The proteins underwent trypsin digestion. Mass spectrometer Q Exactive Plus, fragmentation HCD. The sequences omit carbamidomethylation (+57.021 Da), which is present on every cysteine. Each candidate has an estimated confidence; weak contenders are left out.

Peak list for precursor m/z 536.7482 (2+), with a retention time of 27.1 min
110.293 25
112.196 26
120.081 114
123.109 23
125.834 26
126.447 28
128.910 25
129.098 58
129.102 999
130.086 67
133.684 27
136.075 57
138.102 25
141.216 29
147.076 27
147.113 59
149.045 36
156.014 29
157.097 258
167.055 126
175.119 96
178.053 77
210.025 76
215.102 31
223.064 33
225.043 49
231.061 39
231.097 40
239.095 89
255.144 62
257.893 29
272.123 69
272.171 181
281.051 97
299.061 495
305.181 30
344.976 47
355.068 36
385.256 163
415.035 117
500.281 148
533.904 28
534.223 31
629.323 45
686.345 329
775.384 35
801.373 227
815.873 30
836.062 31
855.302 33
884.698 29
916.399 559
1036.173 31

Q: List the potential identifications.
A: GVDDGEDIPR, 0.99

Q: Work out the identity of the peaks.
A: 129.102: a2+, 157.097: b2+, 175.119: y1+, 215.102: int VD, 231.061: int DD, 255.144: y2-NH3+, 272.123: b3+, 272.171: y2+, 385.256: y3+, 500.281: y4+, 629.323: y5+, 686.345: y6+, 801.373: y7+, 916.399: y8+

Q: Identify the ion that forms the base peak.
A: What appears at m/z 129.102 is a2+, namely the first 2 residues (GV), charge 1+, minus CO.

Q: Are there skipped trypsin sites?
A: Zero.

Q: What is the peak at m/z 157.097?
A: Ion: b2+. m/z: 157.097. Corresponds to the first 2 residues (GV), charge 1+.

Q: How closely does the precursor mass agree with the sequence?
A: Theory gives m/z 536.7489; the error is then -1.3 ppm.